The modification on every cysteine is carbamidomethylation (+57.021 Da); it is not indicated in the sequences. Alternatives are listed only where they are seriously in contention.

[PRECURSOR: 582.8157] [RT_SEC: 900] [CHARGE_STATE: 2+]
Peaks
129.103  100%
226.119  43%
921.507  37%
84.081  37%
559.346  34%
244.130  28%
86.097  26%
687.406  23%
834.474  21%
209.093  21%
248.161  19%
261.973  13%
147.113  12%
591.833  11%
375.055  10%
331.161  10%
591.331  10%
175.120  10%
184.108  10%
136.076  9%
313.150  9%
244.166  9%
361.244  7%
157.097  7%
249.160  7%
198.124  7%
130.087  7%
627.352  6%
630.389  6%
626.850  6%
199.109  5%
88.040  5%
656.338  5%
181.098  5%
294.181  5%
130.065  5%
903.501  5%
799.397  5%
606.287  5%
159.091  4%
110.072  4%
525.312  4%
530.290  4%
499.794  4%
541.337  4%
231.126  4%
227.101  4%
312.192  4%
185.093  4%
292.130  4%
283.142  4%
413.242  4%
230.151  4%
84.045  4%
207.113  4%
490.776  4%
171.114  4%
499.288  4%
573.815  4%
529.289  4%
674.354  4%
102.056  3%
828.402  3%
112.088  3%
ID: DKSFGAPTITK (near certain, 99%)
PTMs: none
Molecular formula: C52H85N13O17
Monoisotopic mass: 1163.6186 Da
Precursor error: -1.5 ppm
Share of listed intensity explained: 69%
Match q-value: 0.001
Precursor neutral mass: 1163.617 Da
Termini: one end was not made by the enzyme
Order not shown by the fragments: D1-K2, P7-T8
Assigned peaks: [(84.08, "K-NH3 immonium"), (86.10, "L/I immonium"), (88.04, "a1"), (129.10, "y1-H2O"), (130.09, "y1-NH3"), (147.11, "y1"), (171.11, "internal-PT-CO"), (181.10, "internal-PT-H2O"), (199.11, "internal-PT"), (226.12, "b2-H2O"), (227.10, "b2-NH3"), (230.15, "y2-H2O"), (244.13, "b2"), (248.16, "y2"), (292.13, "internal-SFG"), (294.18, "internal-PTI-H2O"), (312.19, "internal-PTI"), (313.15, "b3-H2O"), (331.16, "b3"), (361.24, "y3"), (413.24, "internal-PTIT"), (541.34, "y5-H2O"), (559.35, "y5"), (573.82, "precursor-H2O++"), (606.29, "b6"), (630.39, "y6"), (687.41, "y7"), (834.47, "y8"), (903.50, "y9-H2O"), (921.51, "y9")]

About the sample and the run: Proteins were subjected to digestion with trypsin. Note that the data were acquired on Q Exactive with HCD fragmentation.